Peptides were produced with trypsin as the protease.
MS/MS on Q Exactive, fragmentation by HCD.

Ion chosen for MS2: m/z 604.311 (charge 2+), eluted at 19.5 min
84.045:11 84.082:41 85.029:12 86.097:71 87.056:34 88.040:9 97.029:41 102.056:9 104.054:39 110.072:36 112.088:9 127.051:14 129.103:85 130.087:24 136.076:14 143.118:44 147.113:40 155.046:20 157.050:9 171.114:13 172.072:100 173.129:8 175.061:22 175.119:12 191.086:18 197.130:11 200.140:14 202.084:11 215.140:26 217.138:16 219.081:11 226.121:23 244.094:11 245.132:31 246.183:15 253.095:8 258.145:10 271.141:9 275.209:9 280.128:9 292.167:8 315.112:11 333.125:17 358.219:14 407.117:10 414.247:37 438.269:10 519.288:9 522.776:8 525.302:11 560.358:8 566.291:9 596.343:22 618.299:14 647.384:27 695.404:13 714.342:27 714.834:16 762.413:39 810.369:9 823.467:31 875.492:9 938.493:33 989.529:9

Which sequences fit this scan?
#1 MSNIDSSGIRK 0.99

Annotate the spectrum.
129.103 -> y1-H2O, 86.097 -> imm. L/I, 84.082 -> imm. K-NH3, 147.113 -> y1, 104.054 -> imm. M, 762.413 -> y7, 414.247 -> internal SGIR, 87.056 -> imm. N, 647.384 -> y6, 130.087 -> y1-NH3, 191.086 -> a2, 333.125 -> b3, 219.081 -> b2, 315.112 -> b3-H2O, 258.145 -> internal SGI, 875.492 -> y8, 112.088 -> imm. R-NH3, 88.040 -> imm. D, 989.529 -> y9, 560.358 -> y5

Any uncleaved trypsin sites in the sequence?
Total missed: 1 (after R10).

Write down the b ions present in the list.
b2 and b3.